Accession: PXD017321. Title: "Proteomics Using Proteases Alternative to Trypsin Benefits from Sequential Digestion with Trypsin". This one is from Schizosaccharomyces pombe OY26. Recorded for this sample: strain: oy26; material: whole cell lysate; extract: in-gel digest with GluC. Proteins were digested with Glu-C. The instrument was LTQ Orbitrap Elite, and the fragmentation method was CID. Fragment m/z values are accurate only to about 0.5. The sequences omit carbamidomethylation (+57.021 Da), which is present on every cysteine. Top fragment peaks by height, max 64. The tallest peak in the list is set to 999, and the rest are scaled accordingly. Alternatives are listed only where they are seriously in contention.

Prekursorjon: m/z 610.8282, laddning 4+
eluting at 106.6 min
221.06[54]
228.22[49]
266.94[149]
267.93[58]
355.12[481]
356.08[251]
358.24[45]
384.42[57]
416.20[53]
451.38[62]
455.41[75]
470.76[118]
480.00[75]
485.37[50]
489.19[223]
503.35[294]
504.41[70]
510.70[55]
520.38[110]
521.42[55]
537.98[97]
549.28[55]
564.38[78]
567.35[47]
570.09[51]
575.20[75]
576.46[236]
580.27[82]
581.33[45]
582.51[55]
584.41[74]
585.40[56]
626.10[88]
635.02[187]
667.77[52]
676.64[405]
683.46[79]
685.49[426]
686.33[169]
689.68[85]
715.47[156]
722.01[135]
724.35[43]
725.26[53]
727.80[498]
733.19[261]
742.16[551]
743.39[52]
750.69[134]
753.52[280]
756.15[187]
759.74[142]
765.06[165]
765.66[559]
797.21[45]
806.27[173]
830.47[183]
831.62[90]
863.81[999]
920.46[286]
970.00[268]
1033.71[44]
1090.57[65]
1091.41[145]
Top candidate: FMVHLKDNSPVTLQDLVKNLE
Conf.: almost certain
Mods: none
Calculated mass: 2439.2832 Da
Share of listed intensity explained: 44%
Bonds covered: 8 of 20
Protein: Probable importin c550.11 (SPCC550.11, O59809)
Taxon: Schizosaccharomyces pombe
Measured neutral mass: 2439.284 Da
Order not fixed by the main ion series: F1-V11, T12-L13, L20-E21
Fragment ions: 480.00 [y8++], 485.37 [y4-H2O+], 503.35 [y4+], 504.41 [y4+ 13C], 537.98 [b14+++], 584.41 [y5-H2O+], 626.10 [b11-H2O++], 635.02 [b11++], 689.68 [b18+++], 715.47 [y6+], 727.80 [b19+++], 733.19 [b13-H2O++], 742.16 [b13++], 806.27 [b14++], 830.47 [y7+], 831.62 [y7+ 13C], 863.81 [b15++], 920.46 [b16++], 970.00 [b17++], 1033.71 [b18++], 1090.57 [b19++]